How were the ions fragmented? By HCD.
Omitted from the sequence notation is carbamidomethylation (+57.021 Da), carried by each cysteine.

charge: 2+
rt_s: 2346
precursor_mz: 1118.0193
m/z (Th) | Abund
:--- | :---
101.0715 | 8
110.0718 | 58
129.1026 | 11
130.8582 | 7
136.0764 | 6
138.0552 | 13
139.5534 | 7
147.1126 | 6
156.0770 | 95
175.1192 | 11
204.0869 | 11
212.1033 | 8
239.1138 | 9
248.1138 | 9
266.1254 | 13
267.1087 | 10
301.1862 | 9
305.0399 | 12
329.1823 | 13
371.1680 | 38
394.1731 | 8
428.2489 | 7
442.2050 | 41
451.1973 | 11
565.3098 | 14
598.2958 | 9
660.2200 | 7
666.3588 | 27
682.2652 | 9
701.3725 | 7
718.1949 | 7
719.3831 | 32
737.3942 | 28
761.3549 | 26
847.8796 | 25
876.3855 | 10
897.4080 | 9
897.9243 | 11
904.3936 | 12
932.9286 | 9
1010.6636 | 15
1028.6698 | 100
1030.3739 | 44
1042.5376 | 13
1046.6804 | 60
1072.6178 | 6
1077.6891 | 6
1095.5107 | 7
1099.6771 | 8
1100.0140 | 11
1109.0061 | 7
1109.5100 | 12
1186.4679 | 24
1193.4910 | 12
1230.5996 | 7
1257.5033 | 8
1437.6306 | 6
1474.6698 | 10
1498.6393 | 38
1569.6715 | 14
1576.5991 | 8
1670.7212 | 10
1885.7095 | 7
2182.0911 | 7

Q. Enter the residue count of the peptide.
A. 22 residues in total.

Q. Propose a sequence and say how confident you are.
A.
#1 GTGLVHTAPAHGMEDYGVASQH	secure

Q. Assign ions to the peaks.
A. 156.0770 (y1); 110.0718 (imm H); 442.2050 (y4); 371.1680 (y3); 1498.6393 (y14); 719.3831 (b8-H2O); 737.3942 (b8); 666.3588 (b7); 761.3549 (y7); 847.8796 (b17^2); 1569.6715 (y15); 565.3098 (b6); 329.1823 (b4); 1042.5376 (b11); 266.1254 (y2-H2O); 1193.4910 (y11); 1109.5100 (parent-NH3^2); 904.3936 (y17^2); 1474.6698 (b15); 1670.7212 (y16); 876.3855 (y8); 267.1087 (y2-NH3); 598.2958 (y6); 932.9286 (b19^2); 239.1138 (int HT); 897.4080 (b18^2); 301.1862 (a4); 101.0715 (imm Q); 1109.0061 (parent-H2O^2); 428.2489 (b5); 1230.5996 (b13); 136.0764 (imm Y)

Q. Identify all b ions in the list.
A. b4, b5, b6, b7, b8, b11, b13, b15, b17, b18 and b19.

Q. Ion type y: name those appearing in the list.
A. y1, y3, y4, y6, y7, y8, y11, y14, y15, y16 and y17.

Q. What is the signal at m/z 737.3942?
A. The peak at m/z 737.3942 is the ion b8, which here means the first 8 residues (GTGLVHTA), charge 1+.

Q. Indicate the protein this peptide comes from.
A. Isoleucine--tRNA ligase, mitochondrial (IARS2, Q9NSE4), residues 387 to 408.